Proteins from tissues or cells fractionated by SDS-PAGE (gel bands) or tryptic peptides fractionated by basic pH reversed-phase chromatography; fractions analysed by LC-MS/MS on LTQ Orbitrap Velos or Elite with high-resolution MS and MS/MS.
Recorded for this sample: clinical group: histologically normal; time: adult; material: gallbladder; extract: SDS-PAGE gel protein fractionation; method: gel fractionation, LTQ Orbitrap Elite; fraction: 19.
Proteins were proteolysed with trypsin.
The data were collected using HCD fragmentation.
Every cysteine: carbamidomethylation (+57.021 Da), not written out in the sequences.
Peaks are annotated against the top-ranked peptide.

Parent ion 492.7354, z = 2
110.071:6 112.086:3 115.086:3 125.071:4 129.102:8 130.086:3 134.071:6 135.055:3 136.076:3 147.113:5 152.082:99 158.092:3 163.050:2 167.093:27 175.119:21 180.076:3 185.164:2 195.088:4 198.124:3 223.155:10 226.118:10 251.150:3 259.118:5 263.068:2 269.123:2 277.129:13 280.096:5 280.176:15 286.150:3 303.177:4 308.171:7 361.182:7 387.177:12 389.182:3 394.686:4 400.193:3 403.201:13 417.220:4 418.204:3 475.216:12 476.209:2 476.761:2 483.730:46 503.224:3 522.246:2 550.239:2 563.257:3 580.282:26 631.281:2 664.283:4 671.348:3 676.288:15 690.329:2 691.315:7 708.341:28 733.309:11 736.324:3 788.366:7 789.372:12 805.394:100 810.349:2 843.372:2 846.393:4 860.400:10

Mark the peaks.
- y1+, 175.12
- y2+, 303.18
- y3+, 417.22
- y4+, 580.28
- y5+, 708.34
- y6+, 805.39
- y6++, 403.20
- b1+, 180.08
- b2+, 277.13
- b6+, 810.35
- y1-NH3+, 158.09
- y2-NH3+, 286.15
- y3-NH3+, 400.19
- y4-NH3+, 563.26
- y5-NH3+, 691.32
- y6-NH3+, 788.37
- y6-NH3++, 394.69
- b2-H2O+, 259.12
- b3-H2O+, 387.18
- b4-H2O+, 550.24
- b5-H2O+, 664.28
- a1+, 152.08
- parent-H2O++, 483.73
- int PQ-CO, 198.12
- int PQ, 226.12
- int PQY, 389.18
- int PQYN, 503.22
- int PQYNQ, 631.28
- imm(H), 110.07
- imm(R-NH3), 112.09
- imm(Y), 136.08

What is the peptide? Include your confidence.
* [+42.0106]-HPQYNQR (confident, 99%)

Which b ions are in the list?
b1, b2 and b6.

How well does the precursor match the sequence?
That is an error of -1.1 ppm, since the calculated m/z is 492.7359.

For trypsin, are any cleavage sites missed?
No missed sites.

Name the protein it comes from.
Cathepsin G (CTSG, P08311), residues 97 to 103.